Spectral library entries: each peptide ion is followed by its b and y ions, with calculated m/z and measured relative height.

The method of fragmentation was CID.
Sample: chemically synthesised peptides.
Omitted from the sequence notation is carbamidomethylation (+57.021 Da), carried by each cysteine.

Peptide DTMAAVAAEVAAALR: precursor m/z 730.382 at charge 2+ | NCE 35
288.20 | 210 [y2]; 348.12 | 20 [b3]; 359.24 | 420 [y3]; 400.73 | 40 [y8++]; 419.16 | 50 [b4]; 430.28 | 979 [y4];
485.79 | 30 [y10++]; 490.20 | 100 [b5]; 501.31 | 400 [y5]; 589.27 | 300 [b6]; 600.38 | 350 [y6]; 622.34 | 70 [y13++];
660.30 | 320 [b7]; 672.87 | 50 [y14++]; 800.46 | 659 [y8]; 860.38 | 330 [b9]; 871.50 | 579 [y9]; 959.45 | 380 [b10];
970.57 | 190 [y10]; 1030.49 | 999 [b11]; 1041.61 | 120 [y11]; 1101.52 | 559 [b12]; 1112.64 | 30 [y12]; 1172.56 | 370 [b13];
1243.68 | 20 [y13]; 1285.65 | 440 [b14]

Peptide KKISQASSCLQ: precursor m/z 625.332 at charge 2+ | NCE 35
257.20 | 70 [b2]; 370.28 | 60 [b3]; 495.76 | 20 [b9++]; 507.22 | 10 [y4]; 552.30 | 579 [b10++]; 561.28 | 140 [y10++];
585.37 | 20 [b5]; 594.26 | 100 [y5]; 880.38 | 569 [y8]; 990.50 | 20 [b9]; 993.47 | 999 [y9]; 1103.59 | 190 [b10];
1121.56 | 559 [y10]

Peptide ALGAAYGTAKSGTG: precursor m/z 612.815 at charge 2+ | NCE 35
185.13 | 20 [b2]; 242.15 | 80 [b3]; 311.16 | 20 [y7++]; 313.19 | 110 [b4]; 321.14 | 30 [y4]; 339.67 | 80 [y8++];
384.22 | 260 [b5]; 449.24 | 220 [y5]; 456.72 | 20 [y10++]; 492.24 | 20 [y11++]; 496.26 | 20 [b11++]; 520.27 | 440 [y6];
524.77 | 30 [b12++]; 547.29 | 599 [b6]; 575.30 | 160 [b13++]; 577.30 | 40 [y13++]; 604.31 | 470 [b7]; 621.32 | 150 [y7];
678.34 | 999 [y8]; 705.36 | 100 [b8]; 776.39 | 130 [b9]; 841.41 | 719 [y9]; 904.49 | 170 [b10]; 912.44 | 350 [y10];
983.48 | 30 [y11]; 991.52 | 70 [b11]; 1040.50 | 140 [y12]; 1048.54 | 100 [b12]

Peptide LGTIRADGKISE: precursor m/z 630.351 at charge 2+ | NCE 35
235.09 | 110 [y2]; 348.18 | 40 [y3]; 456.77 | 160 [b9++]; 476.27 | 10 [y4]; 513.31 | 999 [b10++]; 533.29 | 260 [y5];
541.35 | 90 [b5]; 545.30 | 60 [y10++]; 556.82 | 480 [b11++]; 573.81 | 80 [y11++]; 612.38 | 320 [b6]; 648.32 | 10 [y6];
719.36 | 20 [y7]; 727.41 | 330 [b7]; 784.43 | 60 [b8]; 875.46 | 20 [y8]; 912.53 | 360 [b9]; 1025.61 | 100 [b10];
1112.64 | 20 [b11]

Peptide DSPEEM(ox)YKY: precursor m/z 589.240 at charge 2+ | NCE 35
182.08 | 40 [y1]; 203.07 | 20 [b2]; 300.12 | 40 [b3]; 310.18 | 40 [y2]; 429.16 | 20 [b4]; 439.68 | 20 [y6++];
473.24 | 60 [y3]; 488.21 | 999 [y7++]; 498.70 | 50 [b8++]; 531.73 | 70 [y8++]; 558.20 | 50 [b5]; 620.27 | 30 [y4];
705.24 | 20 [b6]; 749.32 | 40 [y5]; 868.30 | 80 [b7]; 878.36 | 30 [y6]; 975.41 | 110 [y7]; 996.40 | 140 [b8]

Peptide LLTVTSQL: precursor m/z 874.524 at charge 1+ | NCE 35
260.16 | 43 [y2]; 328.22 | 29 [b3]; 347.19 | 29 [y3]; 427.29 | 71 [b4]; 448.24 | 285 [y4]; 528.34 | 257 [b5];
547.31 | 143 [y5]; 615.37 | 228 [b6]; 648.36 | 314 [y6]; 743.43 | 999 [b7]; 761.44 | 200 [y7]

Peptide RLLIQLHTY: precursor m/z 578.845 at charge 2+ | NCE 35
182.08 | 50 [y1]; 283.13 | 120 [y2]; 312.71 | 10 [b5++]; 369.26 | 10 [b6++]; 383.28 | 30 [b3]; 420.19 | 100 [y3];
437.78 | 509 [b7++]; 488.31 | 999 [b8++]; 496.36 | 100 [b4]; 533.27 | 40 [y4]; 624.42 | 140 [b5]; 661.33 | 30 [y5];
737.50 | 480 [b6]; 774.41 | 20 [y6]; 874.56 | 230 [b7]; 975.61 | 110 [b8]

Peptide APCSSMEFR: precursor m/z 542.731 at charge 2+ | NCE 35
169.10 | 30 [b2]; 175.12 | 60 [y1]; 322.19 | 340 [y2]; 329.13 | 150 [b3]; 335.15 | 20 [y5++]; 416.16 | 50 [b4];
451.23 | 90 [y3]; 458.69 | 529 [y7++]; 503.19 | 30 [b5]; 507.21 | 999 [y8++]; 582.27 | 110 [y4]; 634.23 | 30 [b6];
669.30 | 250 [y5]; 756.33 | 480 [y6]; 763.27 | 160 [b7]; 910.34 | 50 [b8]; 916.37 | 450 [y7]

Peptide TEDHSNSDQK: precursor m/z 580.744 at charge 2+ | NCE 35
231.10 | 130 [b2]; 275.17 | 652 [y2]; 346.12 | 130 [b3]; 408.19 | 130 [y7++]; 465.70 | 782 [y8++]; 477.23 | 87 [y4];
483.18 | 87 [b4]; 507.69 | 87 [b9++]; 570.22 | 261 [b5]; 678.31 | 565 [y6]; 771.29 | 43 [b7]; 815.36 | 391 [y7];
886.32 | 999 [b8]; 930.39 | 261 [y8]; 1014.38 | 174 [b9]

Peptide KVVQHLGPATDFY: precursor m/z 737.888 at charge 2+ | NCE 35
327.24 | 40 [b3]; 329.15 | 90 [y2]; 444.18 | 20 [y3]; 455.30 | 30 [b4]; 465.78 | 40 [b9++]; 510.74 | 10 [y9++];
516.30 | 80 [b10++]; 545.22 | 30 [y4]; 573.82 | 999 [b11++]; 574.77 | 60 [y10++]; 592.36 | 140 [b5]; 616.26 | 40 [y5];
624.31 | 100 [y11++]; 647.35 | 659 [b12++]; 673.84 | 10 [y12++]; 705.44 | 460 [b6]; 713.31 | 200 [y6]; 762.46 | 210 [b7];
770.34 | 290 [y7]; 859.51 | 10 [b8]; 883.42 | 120 [y8]; 930.55 | 190 [b9]; 1020.48 | 160 [y9]; 1031.60 | 90 [b10];
1146.63 | 160 [b11]; 1148.54 | 60 [y10]; 1247.61 | 110 [y11]; 1346.67 | 60 [y12]

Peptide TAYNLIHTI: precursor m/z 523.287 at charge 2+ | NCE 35
173.09 | 230 [b2]; 233.15 | 90 [y2]; 336.16 | 130 [b3]; 370.21 | 509 [y3]; 407.22 | 20 [b7++]; 437.25 | 440 [y7++];
450.20 | 110 [b4]; 457.74 | 180 [b8++]; 472.76 | 30 [y8++]; 483.29 | 599 [y4]; 563.28 | 310 [b5]; 596.38 | 240 [y5];
676.37 | 230 [b6]; 710.42 | 370 [y6]; 813.43 | 110 [b7]; 873.48 | 999 [y7]; 914.47 | 80 [b8]; 944.52 | 20 [y8]